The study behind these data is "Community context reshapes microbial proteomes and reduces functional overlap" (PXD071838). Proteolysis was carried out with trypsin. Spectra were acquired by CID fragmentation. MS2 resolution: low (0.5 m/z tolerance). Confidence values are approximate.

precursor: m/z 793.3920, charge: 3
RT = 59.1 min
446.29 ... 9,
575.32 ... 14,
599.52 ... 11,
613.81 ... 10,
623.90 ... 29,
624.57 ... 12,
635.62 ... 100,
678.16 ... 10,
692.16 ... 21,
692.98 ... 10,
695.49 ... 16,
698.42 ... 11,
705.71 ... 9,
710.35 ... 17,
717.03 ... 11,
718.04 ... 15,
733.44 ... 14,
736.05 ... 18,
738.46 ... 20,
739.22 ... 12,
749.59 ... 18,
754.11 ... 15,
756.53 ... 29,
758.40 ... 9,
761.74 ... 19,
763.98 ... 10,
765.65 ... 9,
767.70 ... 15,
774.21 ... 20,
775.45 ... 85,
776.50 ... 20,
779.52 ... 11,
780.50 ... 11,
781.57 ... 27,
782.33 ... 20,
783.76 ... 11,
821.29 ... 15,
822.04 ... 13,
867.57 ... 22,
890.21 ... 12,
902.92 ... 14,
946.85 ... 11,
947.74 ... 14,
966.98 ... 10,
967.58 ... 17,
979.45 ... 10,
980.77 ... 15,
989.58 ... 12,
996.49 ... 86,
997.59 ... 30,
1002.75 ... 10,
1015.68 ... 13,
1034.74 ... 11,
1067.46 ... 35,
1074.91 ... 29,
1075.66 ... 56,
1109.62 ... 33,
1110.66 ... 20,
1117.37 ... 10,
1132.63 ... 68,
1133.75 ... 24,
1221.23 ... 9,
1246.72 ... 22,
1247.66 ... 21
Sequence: LVRDDVFTSVHIEEYEAEAR (99%)
PTMs: none
Chemical formula: C104H160N28O36
Theoretical neutral mass: 2377.1550 Da
Error: -0.3 ppm
Share of listed intensity explained: 50%
Backbone bonds with an ion: 12 of 19
Taxon: Butyrivibrio fibrisolvens
Measured neutral mass: 2377.154 Da
Explained peaks: 446.29: y4, 575.32: y5, 738.46: y6, 867.57: y7, 996.49: y8, 1109.62: y9, 1246.72: y10, 623.90: y10^2, 717.03: y12^2, 767.70: y13^2, 698.42: b6, 1132.63: b10, 635.62: b11^2, 692.16: b12^2, 756.53: b13^2, 821.29: b14^2, 966.98: b16^2, 1002.75: b17^2, 1067.46: b18^2, 979.45: y8-NH3, 997.59: y8 13C, 1110.66: y9 13C, 1133.75: b10 13C, 1247.66: y10 13C